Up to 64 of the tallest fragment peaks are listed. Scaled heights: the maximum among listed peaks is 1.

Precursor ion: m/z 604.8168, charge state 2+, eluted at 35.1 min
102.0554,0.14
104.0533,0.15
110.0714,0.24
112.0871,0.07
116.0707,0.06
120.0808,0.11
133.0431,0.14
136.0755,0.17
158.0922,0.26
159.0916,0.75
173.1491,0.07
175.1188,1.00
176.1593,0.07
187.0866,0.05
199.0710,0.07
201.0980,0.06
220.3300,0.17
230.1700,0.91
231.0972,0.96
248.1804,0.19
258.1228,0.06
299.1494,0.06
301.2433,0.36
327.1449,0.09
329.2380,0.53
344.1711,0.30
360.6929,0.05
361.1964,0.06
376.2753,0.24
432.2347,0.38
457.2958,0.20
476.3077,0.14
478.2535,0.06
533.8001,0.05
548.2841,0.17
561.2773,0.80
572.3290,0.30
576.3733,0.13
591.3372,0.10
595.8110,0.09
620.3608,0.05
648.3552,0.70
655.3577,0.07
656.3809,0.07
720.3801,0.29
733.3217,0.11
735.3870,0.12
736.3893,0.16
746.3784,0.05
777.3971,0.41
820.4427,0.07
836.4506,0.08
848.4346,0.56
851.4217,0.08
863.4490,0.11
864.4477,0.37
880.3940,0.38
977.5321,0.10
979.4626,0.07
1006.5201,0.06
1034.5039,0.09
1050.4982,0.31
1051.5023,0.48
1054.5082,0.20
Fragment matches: y1 +R = 175.12, y2 +W = 361.20, y3 +A = 432.23, y4 +E = 561.28, y6 +GD = 733.32, y7 +F = 880.39, b1 +(tmt)-V = 329.24, b2 +F = 476.31, b4 +GD = 648.36, b5 +E = 777.40, b6 +A = 848.43, b7 +W = 1034.50, y1-NH3 = 158.09, y2-NH3 = 344.17, a1 = 301.24, a4 = 620.36, a6 = 820.44, a7 = 1006.52, prec-H2O++ = 595.81, int. AW = 258.12, immonium E = 102.06, immonium R-NH3 = 112.09, immonium F = 120.08, immonium W = 159.09, whole tag = 230.17
Interpretation: (tmt)-VFGDEAWR (prob. 99%)
Modifications: a TMT 6/10/11-plex tag on the N-terminus; Molecular formula: C53[13C]4H82N13[15N]O15; Error: +0.2 ppm; Share of listed intensity explained: 57%; Bond coverage: 6 of 7; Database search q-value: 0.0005; Order not fixed by the main ion series: G3-D4

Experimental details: Species of origin: Oceanidesulfovibrio marinus. Experimental condition: run type: fraction series; strain: CS1; material: cells. Proteolysis was carried out with trypsin. Fragmentation was carried out by HCD, with Q Exactive Plus as the instrument.